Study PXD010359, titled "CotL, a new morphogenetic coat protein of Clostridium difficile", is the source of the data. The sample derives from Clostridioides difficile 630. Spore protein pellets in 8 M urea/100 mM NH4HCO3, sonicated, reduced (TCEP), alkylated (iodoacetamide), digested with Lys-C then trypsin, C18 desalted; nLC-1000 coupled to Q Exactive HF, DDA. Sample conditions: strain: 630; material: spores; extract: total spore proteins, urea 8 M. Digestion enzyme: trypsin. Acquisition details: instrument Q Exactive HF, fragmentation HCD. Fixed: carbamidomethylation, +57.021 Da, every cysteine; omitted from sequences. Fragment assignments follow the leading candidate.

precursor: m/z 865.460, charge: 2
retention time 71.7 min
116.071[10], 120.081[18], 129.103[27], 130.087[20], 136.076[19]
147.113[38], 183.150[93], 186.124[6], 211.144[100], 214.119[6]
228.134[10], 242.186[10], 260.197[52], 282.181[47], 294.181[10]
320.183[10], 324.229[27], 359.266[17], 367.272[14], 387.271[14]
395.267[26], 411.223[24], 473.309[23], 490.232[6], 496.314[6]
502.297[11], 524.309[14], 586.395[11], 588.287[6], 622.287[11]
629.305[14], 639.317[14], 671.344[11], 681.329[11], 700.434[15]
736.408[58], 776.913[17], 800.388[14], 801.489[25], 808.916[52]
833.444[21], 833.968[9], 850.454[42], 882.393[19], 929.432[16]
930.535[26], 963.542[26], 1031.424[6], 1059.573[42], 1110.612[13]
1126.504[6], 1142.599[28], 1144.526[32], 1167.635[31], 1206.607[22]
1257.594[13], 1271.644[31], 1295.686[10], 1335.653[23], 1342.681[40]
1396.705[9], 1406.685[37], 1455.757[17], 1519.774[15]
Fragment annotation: 147.113 -> y1, 260.197 -> y2, 359.266 -> y3, 473.309 -> y4, 586.395 -> y5, 700.434 -> y6, 801.489 -> y7, 930.535 -> y8, 1059.573 -> y9, 1206.607 -> y10, 1335.653 -> y11, 1406.685 -> y12, 1519.774 -> y13, 808.916 -> y14(2+), 211.144 -> b2, 324.229 -> b3, 395.267 -> b4, 524.309 -> b5, 671.344 -> b6, 800.388 -> b7, 929.432 -> b8, 1144.526 -> b10, 1257.594 -> b11, 129.103 -> y1-18, 130.087 -> y1-17, 242.186 -> y2-18, 1271.644 -> y11-64, 1342.681 -> y12-64, 776.913 -> y14-64(2+), 1126.504 -> b10-18, 183.150 -> a2, 367.272 -> a4, 496.314 -> a5, 186.124 -> int NV-28, 214.119 -> int NV, 228.134 -> int NL, 282.181 -> int PLA, 411.223 -> int PLAE
Shortlist: {"LPLAEM[Oxidation]EETNLNVLK": "fairly confident"}
Mods: oxidation on M6
Chemical formula: C75H128N18O26S
Explained intensity: 69%
Protein: 4-hydroxy-tetrahydrodipicolinate synthase (dapA2, Q17ZW8)
Residues: 269-283
Measured neutral mass: 1728.905 Da
Order taken from the database: none